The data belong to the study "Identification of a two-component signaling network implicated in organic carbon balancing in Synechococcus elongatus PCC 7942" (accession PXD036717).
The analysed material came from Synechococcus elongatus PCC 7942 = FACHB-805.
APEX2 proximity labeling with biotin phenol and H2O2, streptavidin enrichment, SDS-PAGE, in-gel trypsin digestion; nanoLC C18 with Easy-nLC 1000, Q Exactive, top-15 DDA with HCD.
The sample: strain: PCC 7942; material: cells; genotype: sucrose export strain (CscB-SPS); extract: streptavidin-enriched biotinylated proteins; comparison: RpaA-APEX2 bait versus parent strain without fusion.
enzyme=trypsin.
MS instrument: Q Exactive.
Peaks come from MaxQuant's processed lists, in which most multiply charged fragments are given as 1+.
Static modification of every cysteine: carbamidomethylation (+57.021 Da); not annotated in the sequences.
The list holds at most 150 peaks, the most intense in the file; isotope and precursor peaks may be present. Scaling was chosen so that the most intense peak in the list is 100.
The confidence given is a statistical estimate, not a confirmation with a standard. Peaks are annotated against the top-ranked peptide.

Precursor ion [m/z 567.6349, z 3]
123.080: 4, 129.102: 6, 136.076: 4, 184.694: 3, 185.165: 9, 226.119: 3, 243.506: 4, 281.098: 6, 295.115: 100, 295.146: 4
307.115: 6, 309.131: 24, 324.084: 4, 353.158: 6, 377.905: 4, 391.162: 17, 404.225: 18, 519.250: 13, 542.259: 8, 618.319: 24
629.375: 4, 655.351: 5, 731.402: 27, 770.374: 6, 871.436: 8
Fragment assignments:
m/z 404.225: y4
m/z 519.250: y5
m/z 618.319: y6
m/z 655.351: b6
m/z 731.402: y7
m/z 770.374: b7
Possible sequences:
1. ARQEGIDTVIVDTAGR, probability 99%
Mods: none
Chemical formula: C70H121N23O26
Mass error: -1.4 ppm
Matched intensity: 30%
Precursor neutral mass: 1699.883 Da